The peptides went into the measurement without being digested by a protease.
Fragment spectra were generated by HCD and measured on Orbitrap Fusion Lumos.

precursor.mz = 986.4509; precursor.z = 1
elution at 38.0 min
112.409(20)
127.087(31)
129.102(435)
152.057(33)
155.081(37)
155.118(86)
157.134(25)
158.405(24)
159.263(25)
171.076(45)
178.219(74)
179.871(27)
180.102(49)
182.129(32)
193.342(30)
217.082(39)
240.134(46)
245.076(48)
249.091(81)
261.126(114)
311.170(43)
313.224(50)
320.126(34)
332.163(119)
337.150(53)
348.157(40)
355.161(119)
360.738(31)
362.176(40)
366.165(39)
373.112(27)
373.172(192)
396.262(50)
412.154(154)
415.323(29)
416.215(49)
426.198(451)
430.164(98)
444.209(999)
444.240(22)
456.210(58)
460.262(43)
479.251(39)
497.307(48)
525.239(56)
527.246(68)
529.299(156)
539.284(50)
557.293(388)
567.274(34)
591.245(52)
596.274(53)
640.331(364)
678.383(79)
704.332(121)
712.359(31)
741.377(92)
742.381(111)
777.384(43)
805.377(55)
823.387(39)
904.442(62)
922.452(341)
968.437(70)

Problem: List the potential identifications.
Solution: DEKAIM(+15.99)TY
Reliability: 0.99

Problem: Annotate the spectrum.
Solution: 217.082 a2, 245.076 b2, 249.091 internal M(+15.99)T, 261.126 internal IM(+15.99), 313.224 internal KAI, 332.163 internal AIM(+15.99), 362.176 internal IM(+15.99)T, 366.165 y3-CH4SO, 373.172 b3, 412.154 y3-H2O, 416.215 a4, 426.198 b4-H2O, 430.164 y3, 444.209 b4, 460.262 internal KAIM(+15.99), 479.251 y4-CH4SO, 525.239 y4-H2O, 529.299 a5, 539.284 b5-H2O, 557.293 b5, 596.274 y5-H2O, 640.331 b6-CH4SO, 678.383 y6-CH4SO, 704.332 b6, 741.377 b7-CH4SO, 742.381 y6, 777.384 a7, 805.377 b7, 922.452 p-CH4SO, 968.437 p-H2O

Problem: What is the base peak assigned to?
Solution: The ion b4 accounts for m/z 444.209: the first 4 residues (DEKA), charge 1+.